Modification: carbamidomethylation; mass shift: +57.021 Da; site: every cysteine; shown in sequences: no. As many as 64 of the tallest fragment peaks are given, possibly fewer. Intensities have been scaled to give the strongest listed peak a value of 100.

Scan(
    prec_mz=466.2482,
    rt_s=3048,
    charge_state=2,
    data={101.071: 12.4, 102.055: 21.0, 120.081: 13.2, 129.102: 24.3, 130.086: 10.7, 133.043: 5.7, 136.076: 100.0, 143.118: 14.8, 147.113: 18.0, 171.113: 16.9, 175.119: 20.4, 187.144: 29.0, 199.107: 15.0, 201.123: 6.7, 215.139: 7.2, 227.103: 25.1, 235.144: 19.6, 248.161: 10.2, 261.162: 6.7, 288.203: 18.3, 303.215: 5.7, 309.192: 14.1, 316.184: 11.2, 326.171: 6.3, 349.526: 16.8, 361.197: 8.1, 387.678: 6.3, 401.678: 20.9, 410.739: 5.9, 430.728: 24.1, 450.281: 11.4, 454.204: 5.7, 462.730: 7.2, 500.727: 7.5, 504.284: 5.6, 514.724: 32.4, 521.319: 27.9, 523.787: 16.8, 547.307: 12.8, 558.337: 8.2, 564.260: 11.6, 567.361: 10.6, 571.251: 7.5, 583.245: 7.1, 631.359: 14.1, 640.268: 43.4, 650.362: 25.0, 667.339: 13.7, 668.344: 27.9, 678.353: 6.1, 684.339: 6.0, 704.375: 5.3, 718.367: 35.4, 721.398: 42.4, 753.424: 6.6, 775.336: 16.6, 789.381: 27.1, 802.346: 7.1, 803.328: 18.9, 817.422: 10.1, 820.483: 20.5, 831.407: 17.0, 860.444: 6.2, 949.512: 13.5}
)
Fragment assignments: 129.102: y1-H2O, 130.086: y1-NH3, 143.118: a2, 147.113: y1, 171.113: b2, 248.161: y2, 430.728: y8²⁺, 547.307: y5, 571.251: b6, 678.353: y6, 684.339: b7, 860.444: y8
Best hit: AVT(-h2o)MADITK - 0.40; or other - 0.60
Neutral mass: 930.482 Da

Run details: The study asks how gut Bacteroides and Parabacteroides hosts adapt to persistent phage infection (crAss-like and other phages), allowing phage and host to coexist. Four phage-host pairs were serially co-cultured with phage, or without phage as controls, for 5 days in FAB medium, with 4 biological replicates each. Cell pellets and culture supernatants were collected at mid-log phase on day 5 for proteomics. Cleavage enzyme: trypsin. For these measurements the instrument was Orbitrap Exploris 480 and fragmentation was done by HCD.